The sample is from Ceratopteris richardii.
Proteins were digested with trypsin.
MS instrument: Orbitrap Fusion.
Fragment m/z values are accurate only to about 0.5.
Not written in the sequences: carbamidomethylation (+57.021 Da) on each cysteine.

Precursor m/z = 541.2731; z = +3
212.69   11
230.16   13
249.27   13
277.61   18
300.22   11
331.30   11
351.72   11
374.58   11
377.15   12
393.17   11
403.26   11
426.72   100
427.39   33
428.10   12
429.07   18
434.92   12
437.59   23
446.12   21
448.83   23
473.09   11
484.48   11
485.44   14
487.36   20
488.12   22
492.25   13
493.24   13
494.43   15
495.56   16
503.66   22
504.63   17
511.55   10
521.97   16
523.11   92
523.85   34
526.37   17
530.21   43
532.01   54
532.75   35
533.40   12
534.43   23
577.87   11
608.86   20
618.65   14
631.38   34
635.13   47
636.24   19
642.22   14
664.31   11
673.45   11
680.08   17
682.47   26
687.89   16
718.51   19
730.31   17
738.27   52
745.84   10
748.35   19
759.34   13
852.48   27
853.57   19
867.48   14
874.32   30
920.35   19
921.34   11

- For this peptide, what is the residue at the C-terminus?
  That is lysine (K).

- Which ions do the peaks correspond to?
  - y3, 331.30
- y7^2, 351.72
- b8^2, 403.26
- y9^2, 437.59
- y4, 446.12
- y10^2, 494.43
- y11^2, 530.21
- y6, 631.38
- b6, 635.13
- b6 iso1, 636.24
- y14^2, 673.45
- b7-H2O or y15^2, 730.31
- b15^2, 738.27
- b7, 748.35
- y9, 874.32
- b9, 920.35
- b9 iso1, 921.34

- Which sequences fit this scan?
  YLSEAALGDANADAIK
Confidence: secure

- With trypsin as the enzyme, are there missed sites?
  None.

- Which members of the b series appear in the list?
  b6, b7, b8, b9 and b15.